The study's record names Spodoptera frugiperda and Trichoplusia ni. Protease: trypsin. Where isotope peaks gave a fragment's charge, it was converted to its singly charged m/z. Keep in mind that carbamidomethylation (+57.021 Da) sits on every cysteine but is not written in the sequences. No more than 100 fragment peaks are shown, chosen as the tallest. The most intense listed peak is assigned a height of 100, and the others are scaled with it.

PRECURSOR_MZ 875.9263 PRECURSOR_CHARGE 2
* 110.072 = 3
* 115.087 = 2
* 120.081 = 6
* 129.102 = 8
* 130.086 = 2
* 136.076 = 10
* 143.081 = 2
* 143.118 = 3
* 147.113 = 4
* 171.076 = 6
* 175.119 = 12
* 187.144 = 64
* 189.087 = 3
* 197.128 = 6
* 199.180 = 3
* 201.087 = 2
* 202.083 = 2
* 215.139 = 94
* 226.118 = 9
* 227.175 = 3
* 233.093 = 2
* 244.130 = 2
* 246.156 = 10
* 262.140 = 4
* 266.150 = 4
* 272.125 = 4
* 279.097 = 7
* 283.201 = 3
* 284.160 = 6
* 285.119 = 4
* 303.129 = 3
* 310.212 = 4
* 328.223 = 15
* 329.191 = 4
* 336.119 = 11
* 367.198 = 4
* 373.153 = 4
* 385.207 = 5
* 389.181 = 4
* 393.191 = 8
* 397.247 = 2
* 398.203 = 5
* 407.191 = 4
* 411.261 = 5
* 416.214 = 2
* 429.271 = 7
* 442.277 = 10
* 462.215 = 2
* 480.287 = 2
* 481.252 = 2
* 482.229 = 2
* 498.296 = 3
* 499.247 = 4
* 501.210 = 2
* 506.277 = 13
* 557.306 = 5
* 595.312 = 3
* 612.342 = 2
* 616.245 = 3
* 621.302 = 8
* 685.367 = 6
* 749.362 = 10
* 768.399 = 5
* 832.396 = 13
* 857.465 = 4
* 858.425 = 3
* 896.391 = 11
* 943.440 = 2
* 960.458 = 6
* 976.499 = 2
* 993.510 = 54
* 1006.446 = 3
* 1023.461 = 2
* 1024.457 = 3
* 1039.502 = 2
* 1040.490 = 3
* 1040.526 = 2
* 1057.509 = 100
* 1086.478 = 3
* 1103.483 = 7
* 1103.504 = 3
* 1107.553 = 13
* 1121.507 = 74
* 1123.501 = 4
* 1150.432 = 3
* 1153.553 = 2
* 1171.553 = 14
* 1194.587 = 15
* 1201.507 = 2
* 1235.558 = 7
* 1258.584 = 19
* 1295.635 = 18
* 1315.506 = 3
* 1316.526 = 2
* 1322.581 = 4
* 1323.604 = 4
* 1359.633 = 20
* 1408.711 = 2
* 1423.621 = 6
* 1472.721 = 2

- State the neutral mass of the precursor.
  Multiplying (m/z − 1.00728) by 2 gives a neutral mass of 1749.838 Da.

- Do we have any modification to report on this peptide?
  Yes, it has oxidation on M9 and oxidation on M13.

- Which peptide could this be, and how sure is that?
  TLITSNPQM(ox)QDLM(ox)AR
Reliability: 99%
Not ruled out: none in contention

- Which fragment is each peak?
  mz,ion
1057.509,y9-CH4SO
215.139,b2
1121.507,y9
187.144,a2
1359.633,y12-CH4SO
1258.584,y11-CH4SO
328.223,b3
1171.553,y10-CH4SO
832.396,y7-CH4SO
506.277,y4
175.119,y1
896.391,y7
749.362,y6
442.277,y4-CH4SO
246.156,y2
226.118,int(PQ)
621.302,y5
393.191,y3
429.271,b4
1235.558,y10
960.458,y8-CH4SO
171.076,int(TS-H2O)
685.367,y6-CH4SO
197.128,b2-H2O
1423.621,y12
411.261,b4-H2O
557.306,y5-CH4SO
285.119,int(TSN-H2O)
310.212,b3-H2O
329.191,y3-CH4SO
1322.581,y11
373.153,int(PQM(ox))
303.129,int(TSN)
189.087,int(TS)
199.180,int(LI-CO)
1024.457,y8
227.175,int(LI)
1103.504,y9-H2O
498.296,b5-H2O
1006.446,y8-H2O
501.210,int(PQM(ox)Q)
416.214,int(ITSN)
612.342,b6-H2O
202.083,int(SN)
1472.721,y13-CH4SO

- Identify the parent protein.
  Ubiquilin-4 (LOC118273975, A0A9R0DBW1, Spodoptera frugiperda), residues 164 to 178; the same sequence is also encoded elsewhere (other genes: 2).

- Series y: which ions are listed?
  y1, y2, y3, y4, y5, y6, y7, y8, y9, y10, y11 and y12.

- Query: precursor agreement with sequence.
  The theoretical value, m/z 875.9268, yields a relative error of -0.5 ppm.

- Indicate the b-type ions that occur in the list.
  b2, b3 and b4.